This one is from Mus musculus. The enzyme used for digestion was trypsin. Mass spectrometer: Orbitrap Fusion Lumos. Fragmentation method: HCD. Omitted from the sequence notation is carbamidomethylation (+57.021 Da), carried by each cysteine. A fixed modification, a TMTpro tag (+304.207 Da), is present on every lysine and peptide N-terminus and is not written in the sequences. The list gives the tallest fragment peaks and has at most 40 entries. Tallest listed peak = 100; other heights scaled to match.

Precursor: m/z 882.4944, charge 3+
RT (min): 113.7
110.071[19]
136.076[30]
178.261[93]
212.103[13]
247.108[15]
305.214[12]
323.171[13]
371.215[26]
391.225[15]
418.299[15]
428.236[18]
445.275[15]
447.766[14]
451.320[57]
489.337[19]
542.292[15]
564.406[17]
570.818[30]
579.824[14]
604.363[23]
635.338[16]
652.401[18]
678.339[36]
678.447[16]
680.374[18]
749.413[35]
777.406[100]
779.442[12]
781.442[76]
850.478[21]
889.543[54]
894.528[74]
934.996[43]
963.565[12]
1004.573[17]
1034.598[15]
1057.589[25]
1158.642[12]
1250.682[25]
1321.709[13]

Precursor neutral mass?
2644.461 Da, calculated as (m/z − 1.00728) × 3.

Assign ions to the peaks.
ion	m/z
y(1)	451.320
y(2)	564.406
y(3)	678.447
y(5)	889.543
y(5) 2+	445.275
y(6)	1004.573
b(1)	418.299
b(2)	489.337
b(3)	652.401
b(4)	781.442
b(5)	894.528
b(6)	1057.589
b(7)	1158.642
int PN	212.103
imm(Y)	136.076
intact tag	305.214

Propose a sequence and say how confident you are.
* LAYELYTEALGIDPNNIK (prob. 0.99)
Apparently also in the isolation window: DGGSGVPPAGPGAASEALAVLTSFGR, 3+, precursor 882.46. Ions: b(5) 678.339, y(6) 680.374, b(6) 777.406, y(7) 779.442, y(8) 850.478, y(9) 963.565, y(10) 1034.598, y(12) 1250.682, y(13) 1321.709